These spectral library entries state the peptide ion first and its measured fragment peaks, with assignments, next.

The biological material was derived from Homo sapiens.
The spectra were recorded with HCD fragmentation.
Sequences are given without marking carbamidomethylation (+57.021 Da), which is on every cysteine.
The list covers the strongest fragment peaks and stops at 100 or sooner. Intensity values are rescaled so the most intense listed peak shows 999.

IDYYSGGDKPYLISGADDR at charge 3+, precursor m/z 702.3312
115.0862 = 27; 119.0490 = 23; 120.0808 = 38
129.1020 = 451; 130.0861 = 17; 136.0755 = 999 "immonium Y"
143.1178 = 39; 145.0605 = 31 "int. SG"; 147.1128 = 25
157.1335 = 26; 158.0920 = 18 "y1-NH3"; 171.1129 = 18
173.1283 = 15; 175.1187 = 264 "y1"; 177.1020 = 19
183.1126 = 74; 198.1236 = 24; 199.1804 = 30 "int. LI-CO"
201.1232 = 135 "a2"; 202.0821 = 18 "int. SGG"; 211.1441 = 23
223.1078 = 33 "int. YS-CO"; 226.1183 = 178; 226.1553 = 19 "int. KP"
227.1755 = 14 "int. LI"; 229.1179 = 328 "b2"; 233.1283 = 35 "int. PY-CO"
244.1288 = 87 "int. DK"; 244.1651 = 48; 251.1021 = 126 "int. YS"
258.1444 = 17 "int. ISG"; 261.1230 = 72 "int. PY"; 273.1196 = 18 "y2-NH3"
279.0973 = 51 "int. DY"; 283.1398 = 51; 290.1142 = 24
290.1454 = 373 "y2"; 299.1385 = 165 "int. YY-CO"; 301.1506 = 22 "int. GDK"
317.1086 = 103 "int. SGGD"; 319.1707 = 18; 325.1874 = 24
327.1335 = 59 "int. YY"; 340.1609 = 39; 346.1771 = 15
347.1603 = 25; 358.1720 = 34 "y7-H2O++"; 364.1876 = 16 "a3"
374.2061 = 84 "int. PYL"; 392.1805 = 135 "b3"; 405.1732 = 27 "y3"
407.1930 = 24; 414.1653 = 29 "int. YYS"; 427.1925 = 33
442.1583 = 37 "int. DYY"; 445.2040 = 51; 457.2817 = 19
462.1626 = 20; 476.2112 = 26 "y4"; 480.1731 = 32
487.2896 = 14 "int. PYLI"; 502.3041 = 17 "int. KPYL"; 527.2499 = 32
533.2313 = 128 "y5"; 544.7945 = 16; 568.3326 = 30
589.2806 = 28; 590.2584 = 16; 608.2672 = 31
620.2623 = 469 "y6"; 639.3803 = 20; 645.9991 = 16
650.2742 = 19; 652.0115 = 19; 652.6899 = 35
652.9944 = 28; 653.0493 = 32; 677.3259 = 18
690.3657 = 18; 705.3182 = 21; 731.3695 = 40
733.3466 = 228 "y7"; 763.3572 = 17; 775.8777 = 14 "y15++"
818.4026 = 54; 845.4444 = 20; 846.4287 = 110 "y8"
885.4772 = 16; 892.4644 = 17; 931.4885 = 37
973.4931 = 101; 981.4658 = 20; 1009.4904 = 75 "y9"
1088.5361 = 27 "y10-H2O"; 1106.5452 = 502 "y10"; 1144.5303 = 15
1234.6431 = 36 "y11"; 1260.5568 = 20; 1463.7090 = 18 "y14"
1551.7399 = 21
Certainty: 99%

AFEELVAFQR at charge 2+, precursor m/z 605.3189
120.0813 = 175 "immonium F"; 129.1027 = 93; 157.0974 = 19
159.0921 = 53; 159.1134 = 51; 173.1290 = 41
175.1194 = 66 "y1"; 187.1084 = 21; 191.1184 = 423 "a2"
201.1239 = 24; 211.1452 = 19; 215.1395 = 21
219.1133 = 415 "b2"; 223.1085 = 81; 249.1235 = 64 "int. FE-CO"
251.1023 = 19; 259.0926 = 105 "int. EE"; 276.1692 = 15
277.1190 = 256 "int. FE"; 284.0094 = 15; 286.1540 = 17 "y2-NH3"
287.1436 = 14; 303.1787 = 70 "y2"; 313.0255 = 16
341.2180 = 20; 348.1565 = 141 "b3"; 354.1654 = 72 "int. EEL-H2O"
372.1770 = 66 "int. EEL"; 380.1455 = 24; 385.2461 = 19
390.2039 = 59; 401.2071 = 16; 402.6951 = 17
406.1623 = 44 "int. FEE"; 425.2427 = 19; 447.2245 = 19
449.2023 = 18 "a4"; 450.2477 = 329 "y3"; 453.2361 = 59
475.2242 = 22; 477.1989 = 196 "b4"; 487.2617 = 17 "y8-H2O++"
491.2520 = 20; 496.2674 = 60 "y8++"; 496.9951 = 20
510.6124 = 139; 510.9456 = 178; 511.2784 = 77
514.2927 = 17; 519.2439 = 35 "int. FEEL"; 521.2844 = 863 "y4"
524.2724 = 50; 527.7178 = 22; 530.2635 = 54
542.2943 = 20; 545.2596 = 37; 548.2731 = 69
548.6430 = 71; 548.9763 = 22; 551.3312 = 999
560.3054 = 16; 562.2905 = 74 "a5"; 576.2689 = 19
588.3182 = 16; 590.2836 = 195 "b5"; 595.8035 = 15
597.3370 = 18; 600.3165 = 14; 616.3401 = 21
620.3527 = 711 "y5"; 633.3617 = 91; 643.3491 = 97
644.3314 = 45; 653.2813 = 21; 660.3476 = 66
660.8337 = 94; 661.3478 = 245; 664.4166 = 43
689.3538 = 148 "b6"; 716.8914 = 22; 717.3807 = 61
717.8651 = 74; 721.4338 = 169; 733.4371 = 378 "y6"
749.3694 = 14; 760.3874 = 41 "b7"; 765.4156 = 320
781.8975 = 90; 782.3987 = 130; 815.9722 = 17
821.9575 = 20; 822.4801 = 201; 862.4802 = 382 "y7"
907.4448 = 17; 935.5827 = 73; 955.3593 = 54
956.3580 = 72; 973.5089 = 42 "y8-H2O"; 991.5212 = 467 "y8"
1054.4304 = 56
Certainty: 99%

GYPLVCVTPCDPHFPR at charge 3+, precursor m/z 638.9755
103.3526 = 45; 105.2265 = 51; 105.3374 = 46
105.3396 = 52; 107.7111 = 52; 108.0113 = 48
110.8237 = 61; 111.4812 = 45; 120.0811 = 65 "immonium F"
136.0759 = 269 "immonium Y"; 137.9572 = 54; 150.6131 = 51
173.1289 = 131 "int. VT-CO"; 183.1495 = 574 "int. PL-CO"; 193.0974 = 433 "a2"
201.1237 = 124 "int. VT"; 201.5618 = 54; 204.7690 = 47
205.4098 = 53; 205.5952 = 55; 208.3788 = 52
211.1443 = 786 "int. PL"; 221.0923 = 126 "b2"; 225.9097 = 49
232.1114 = 158 "int. VC-CO"; 240.1349 = 67; 260.1068 = 471 "int. VC"
272.1721 = 241 "y2"; 272.4311 = 63; 278.6542 = 152 "y4++"
290.4015 = 55; 292.8741 = 47; 308.2650 = 47
309.9059 = 66; 310.2126 = 313 "int. PLV"; 318.1451 = 281 "b3"
327.1800 = 780 "y5++"; 341.1817 = 99; 343.1401 = 52
357.2443 = 48; 359.1744 = 72 "int. VCV"; 361.1543 = 256 "int. CVT"
370.2092 = 106; 373.1190 = 145 "int. PCD"; 379.6661 = 59
419.2395 = 232 "y3"; 424.2591 = 72; 431.2301 = 84 "b4"
441.4726 = 68; 460.2213 = 96 "int. VCVT"; 464.7069 = 74 "y7++"
470.2454 = 106 "int. PLVC"; 472.7626 = 66; 473.1140 = 52
474.1620 = 100; 508.2523 = 63; 513.2362 = 579 "y8++"
526.2610 = 172; 530.2964 = 160 "b5"; 541.9351 = 48
546.7920 = 129; 552.5727 = 55; 559.9418 = 70
563.7595 = 450 "y9++"; 565.6103 = 891 "y14+++"; 608.4142 = 49
611.3528 = 405; 621.3390 = 138; 653.3527 = 701 "y5"
670.3574 = 176 "int. PLVCVT"; 693.3102 = 372 "y11++"; 735.3682 = 76
742.8440 = 271 "y12++"; 768.3782 = 99 "y6"; 784.1770 = 62
799.8879 = 68; 847.9102 = 76 "y14++"; 848.4077 = 124 "y14++ 13C"
928.4135 = 73 "y7"; 1025.4641 = 999 "y8"; 1042.4731 = 133
1126.5173 = 299 "y9"; 1195.1379 = 60; 1255.1648 = 73
1326.2551 = 67; 1349.1556 = 57; 1349.9019 = 59
1451.3331 = 68; 1764.8391 = 64
Certainty: 99%